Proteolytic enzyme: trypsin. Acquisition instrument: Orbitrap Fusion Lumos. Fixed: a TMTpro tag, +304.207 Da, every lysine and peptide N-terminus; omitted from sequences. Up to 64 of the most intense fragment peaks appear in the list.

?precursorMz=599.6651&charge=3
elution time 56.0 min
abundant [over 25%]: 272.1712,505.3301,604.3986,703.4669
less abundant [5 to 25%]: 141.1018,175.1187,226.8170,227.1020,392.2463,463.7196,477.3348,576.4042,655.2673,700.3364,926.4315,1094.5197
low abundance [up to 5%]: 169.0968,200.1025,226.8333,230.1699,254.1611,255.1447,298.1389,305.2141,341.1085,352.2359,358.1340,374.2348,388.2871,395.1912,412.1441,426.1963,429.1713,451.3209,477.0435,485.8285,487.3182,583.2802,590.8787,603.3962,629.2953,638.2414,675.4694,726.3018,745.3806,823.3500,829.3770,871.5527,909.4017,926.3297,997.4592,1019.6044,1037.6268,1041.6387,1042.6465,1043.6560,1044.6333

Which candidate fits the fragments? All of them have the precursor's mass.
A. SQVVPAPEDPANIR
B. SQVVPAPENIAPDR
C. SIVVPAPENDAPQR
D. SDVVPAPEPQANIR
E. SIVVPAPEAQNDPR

Answer E: SIVVPAPEAQNDPR. A count of matched b and y ions gives 2 for A, 2 for B, 12 for C, 2 for D and 14 for E.

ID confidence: 99%
Peak labels: 272.1712 = y2 | 604.3986 = b3 | 505.3301 = b2 | 703.4669 = b4 | 926.4315 = y8 | 655.2673 = internal PEAQND | 392.2463 = b1 | 1094.5197 = y10 | 175.1187 = y1 | 700.3364 = y6 | 227.1020 = internal PE | 576.4042 = a3 | 141.1018 = internal PA-28 | 463.7196 = y8^2 | 477.3348 = a2 | 169.0968 = internal PA | 829.3770 = y7 | 298.1389 = internal APE | 255.1447 = y2-17 | 487.3182 = b2-18 | 675.4694 = a4 | 305.2141 = cleaved tag | 426.1963 = internal PEAQ | 997.4592 = y9 | 429.1713 = internal AQND | 871.5527 = b6 | 629.2953 = y5 | 909.4017 = y8-17 | 200.1025 = internal AQ | 254.1611 = y2-18 | 358.1340 = internal QND | 395.1912 = internal PAPE